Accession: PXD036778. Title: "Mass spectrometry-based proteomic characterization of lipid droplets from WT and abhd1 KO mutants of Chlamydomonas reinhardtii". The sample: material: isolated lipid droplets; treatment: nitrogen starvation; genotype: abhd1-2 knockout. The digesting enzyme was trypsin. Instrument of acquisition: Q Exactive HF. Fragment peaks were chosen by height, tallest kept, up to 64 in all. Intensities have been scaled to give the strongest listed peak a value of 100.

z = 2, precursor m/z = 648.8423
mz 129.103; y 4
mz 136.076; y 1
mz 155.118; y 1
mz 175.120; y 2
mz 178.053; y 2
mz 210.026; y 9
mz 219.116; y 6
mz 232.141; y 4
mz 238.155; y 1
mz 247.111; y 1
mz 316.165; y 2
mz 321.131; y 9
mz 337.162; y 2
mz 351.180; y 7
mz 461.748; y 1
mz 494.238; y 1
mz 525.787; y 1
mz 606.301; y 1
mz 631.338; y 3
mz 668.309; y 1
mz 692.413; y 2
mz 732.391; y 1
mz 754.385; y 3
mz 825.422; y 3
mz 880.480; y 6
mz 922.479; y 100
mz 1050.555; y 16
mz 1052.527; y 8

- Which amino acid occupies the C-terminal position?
  It is arginine (R).

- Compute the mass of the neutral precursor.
  1295.670 Da [(m/z − 1.00728) × 2].

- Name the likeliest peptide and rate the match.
  1. M[+15.9949]VKPAFIFDGR (prob. 99%)

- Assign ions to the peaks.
  y1 = 175.120, a2 = 219.116, y2 = 232.141, b2 = 247.111, int. PAF = 316.165, y8^2 = 461.748, y4 = 494.238, y9^2 = 525.787, y6 = 754.385, y7 = 825.422, y8 = 922.479, y9 = 1050.555